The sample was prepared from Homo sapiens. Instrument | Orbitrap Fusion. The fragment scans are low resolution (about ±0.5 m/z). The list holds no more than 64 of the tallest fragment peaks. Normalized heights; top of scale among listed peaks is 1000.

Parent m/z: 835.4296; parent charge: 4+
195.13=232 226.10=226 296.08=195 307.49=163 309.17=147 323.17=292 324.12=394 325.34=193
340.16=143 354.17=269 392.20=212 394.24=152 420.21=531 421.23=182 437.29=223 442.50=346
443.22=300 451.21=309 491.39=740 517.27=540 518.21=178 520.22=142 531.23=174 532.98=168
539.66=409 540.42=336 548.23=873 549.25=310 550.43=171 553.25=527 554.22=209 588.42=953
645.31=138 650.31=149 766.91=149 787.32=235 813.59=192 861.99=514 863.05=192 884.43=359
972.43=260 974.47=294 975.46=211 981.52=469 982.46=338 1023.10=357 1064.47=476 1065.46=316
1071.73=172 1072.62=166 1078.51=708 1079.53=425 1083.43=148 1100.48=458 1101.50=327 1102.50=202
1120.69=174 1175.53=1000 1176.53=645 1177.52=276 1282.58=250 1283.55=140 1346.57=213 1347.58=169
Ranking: none found
Precursor neutral mass: 3337.689 Da